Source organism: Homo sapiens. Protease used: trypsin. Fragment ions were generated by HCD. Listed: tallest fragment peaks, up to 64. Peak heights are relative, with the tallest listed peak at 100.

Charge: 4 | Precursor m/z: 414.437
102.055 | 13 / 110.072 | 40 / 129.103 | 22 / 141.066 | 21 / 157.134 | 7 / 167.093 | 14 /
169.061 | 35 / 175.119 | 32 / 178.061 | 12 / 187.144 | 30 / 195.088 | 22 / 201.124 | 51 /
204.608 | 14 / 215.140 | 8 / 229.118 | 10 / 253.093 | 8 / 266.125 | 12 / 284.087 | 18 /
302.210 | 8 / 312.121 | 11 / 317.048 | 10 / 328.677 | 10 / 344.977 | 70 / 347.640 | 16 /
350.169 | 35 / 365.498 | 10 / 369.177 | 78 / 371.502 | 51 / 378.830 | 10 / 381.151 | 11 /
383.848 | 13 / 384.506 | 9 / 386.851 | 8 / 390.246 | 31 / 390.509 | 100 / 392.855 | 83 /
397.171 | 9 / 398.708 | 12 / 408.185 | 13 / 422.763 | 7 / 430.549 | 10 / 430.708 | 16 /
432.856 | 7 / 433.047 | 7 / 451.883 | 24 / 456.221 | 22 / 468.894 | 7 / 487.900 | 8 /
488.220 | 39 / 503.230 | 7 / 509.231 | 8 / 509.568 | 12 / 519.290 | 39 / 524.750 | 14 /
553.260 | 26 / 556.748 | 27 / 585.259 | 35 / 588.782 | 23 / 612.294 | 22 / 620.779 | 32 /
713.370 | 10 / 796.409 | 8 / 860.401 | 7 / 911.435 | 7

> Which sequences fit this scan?
EGDLAGHDM(ox)GHESKR
Conf.: 0.99

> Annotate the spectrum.
390.509 is y10+++; 371.502 is y9+++; 201.124 is internal DL-CO; 110.072 is imm H; 488.220 is y8++; 519.290 is y4+; 585.259 is y10++; 169.061 is b2-H2O+; 620.779 is y11++; 175.119 is y1+; 390.246 is y3+; 556.748 is y9++; 553.260 is y10-CH4SO++; 451.883 is y12+++; 588.782 is y11-CH4SO++; 195.088 is internal GH; 456.221 is y8-CH4SO++; 284.087 is b3-H2O+; 430.708 is y7++; 167.093 is internal GH-CO; 524.750 is y9-CH4SO++; 102.055 is a1+; 266.125 is internal AGH; 398.708 is y7-CH4SO++; 509.568 is y14+++ iso1; 381.151 is internal AGHD; 328.677 is y5++; 713.370 is y6+; 229.118 is internal DL; 397.171 is b4-H2O+; 796.409 is y7-CH4SO+; 509.231 is y14+++; 253.093 is internal HD; 911.435 is y8-CH4SO+; 860.401 is y7+

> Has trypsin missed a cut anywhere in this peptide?
missed=1; after K14.